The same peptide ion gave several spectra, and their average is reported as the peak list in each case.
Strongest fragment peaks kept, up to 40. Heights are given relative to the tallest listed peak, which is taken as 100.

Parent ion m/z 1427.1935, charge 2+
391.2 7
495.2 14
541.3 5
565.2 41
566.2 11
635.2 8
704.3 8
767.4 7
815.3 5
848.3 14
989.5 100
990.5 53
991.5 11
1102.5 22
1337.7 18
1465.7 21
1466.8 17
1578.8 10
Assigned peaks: y4 = 565.2 | y8 = 989.5 | y9 = 1102.5 | y12 = 1465.7 | y13 = 1578.8 | b5 = 635.2 | b7 = 848.3 | y4 iso1 = 566.2 | y8 iso1 = 990.5 | y12 iso1 = 1466.8
Top hit: LNM[+15.9949]MENVQGELIESFLPVLDNFER [50%] / LNMM[+15.9949]ENVQGELIESFLPVLDNFER [40%]
The fragments leave the site open.

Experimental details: The sample was prepared from Zea mays. Note that fragmentation was by HCD. MS2 resolution: low (0.5 m/z tolerance).